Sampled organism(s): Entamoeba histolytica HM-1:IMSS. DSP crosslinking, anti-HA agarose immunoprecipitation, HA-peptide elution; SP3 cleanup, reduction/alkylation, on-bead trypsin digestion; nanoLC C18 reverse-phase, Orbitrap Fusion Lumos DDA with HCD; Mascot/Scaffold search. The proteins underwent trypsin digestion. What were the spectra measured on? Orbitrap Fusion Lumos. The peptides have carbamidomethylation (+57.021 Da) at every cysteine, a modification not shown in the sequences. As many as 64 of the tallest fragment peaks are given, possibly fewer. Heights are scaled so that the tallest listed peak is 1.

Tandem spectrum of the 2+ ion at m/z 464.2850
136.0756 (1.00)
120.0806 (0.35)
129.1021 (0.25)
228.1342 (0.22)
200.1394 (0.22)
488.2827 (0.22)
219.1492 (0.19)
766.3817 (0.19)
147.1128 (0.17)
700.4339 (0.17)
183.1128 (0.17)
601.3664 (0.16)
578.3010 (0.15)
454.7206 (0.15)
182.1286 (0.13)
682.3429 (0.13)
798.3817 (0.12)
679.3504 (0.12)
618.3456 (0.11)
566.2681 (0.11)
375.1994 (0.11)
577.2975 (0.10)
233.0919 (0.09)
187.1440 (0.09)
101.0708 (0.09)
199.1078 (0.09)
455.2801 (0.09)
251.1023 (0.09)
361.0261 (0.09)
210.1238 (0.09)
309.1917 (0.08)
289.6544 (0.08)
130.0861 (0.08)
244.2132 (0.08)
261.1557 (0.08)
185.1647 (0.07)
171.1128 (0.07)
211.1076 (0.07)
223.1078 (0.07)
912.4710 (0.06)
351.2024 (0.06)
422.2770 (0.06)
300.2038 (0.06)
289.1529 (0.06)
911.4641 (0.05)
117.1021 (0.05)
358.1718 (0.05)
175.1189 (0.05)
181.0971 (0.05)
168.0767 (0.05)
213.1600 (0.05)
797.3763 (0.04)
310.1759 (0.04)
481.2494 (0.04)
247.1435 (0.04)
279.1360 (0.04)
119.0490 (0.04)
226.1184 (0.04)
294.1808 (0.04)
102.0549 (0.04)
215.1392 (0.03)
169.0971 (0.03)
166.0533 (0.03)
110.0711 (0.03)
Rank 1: QVVILNNK
Confidence: 99%
Chemical formula: C41H74N12O12
Monoisotopic mass: 926.5549 Da
Precursor mass error: +0.6 ppm
Bond coverage: 6 of 7
From protein: Coatomer alpha subunit, putative (EHI_088090, A0A8U0WPY0)
Position in protein: 491-498
Order not fixed by the main ion series: Q1-V2
Interpreted peaks: a1 at 101.0708, y1-H2O at 129.1021, y1-NH3 at 130.0861, y1 at 147.1128, a2 at 200.1394, b2-H2O at 210.1238, b2-NH3 at 211.1076, b2 at 228.1342, y2 at 261.1557, b3-H2O at 309.1917, b3-NH3 at 310.1759, y3-NH3 at 358.1718, y3 at 375.1994, b4-H2O at 422.2770, precursor-H2O++ at 455.2801, y4 at 488.2827, y5 at 601.3664, y6 at 700.4339